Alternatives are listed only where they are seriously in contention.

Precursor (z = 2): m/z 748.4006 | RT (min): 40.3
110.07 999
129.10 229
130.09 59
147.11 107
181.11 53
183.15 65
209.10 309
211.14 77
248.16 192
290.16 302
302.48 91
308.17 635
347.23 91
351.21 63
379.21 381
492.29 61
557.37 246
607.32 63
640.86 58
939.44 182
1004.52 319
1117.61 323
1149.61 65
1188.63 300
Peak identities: [(110.07, "imm(H)"), (129.10, "y1-H2O"), (130.09, "y1-NH3"), (147.11, "y1"), (181.11, "int(HA-CO)"), (183.15, "int(PL-CO)"), (209.10, "int(HA)"), (211.14, "int(PL)"), (248.16, "y2"), (290.16, "b3-H2O"), (308.17, "b3"), (347.23, "y3"), (351.21, "a4"), (379.21, "b4"), (492.29, "b5"), (557.37, "y5"), (607.32, "b6"), (939.44, "b9"), (1004.52, "y9"), (1188.63, "y11")]
Candidate sequences: {"GLHAIDATC[+57.0215]PLVTK": 0.99}
Calculated mass: 1494.7864 Da
Precursor mass error: +0.1 ppm
Matched intensity: 90%

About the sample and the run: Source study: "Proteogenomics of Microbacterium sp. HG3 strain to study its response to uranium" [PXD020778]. Species: Microbacterium sp. Conditions of this sample: strain: HG3. The digesting enzyme was trypsin. Acquisition was done on Q Exactive HF.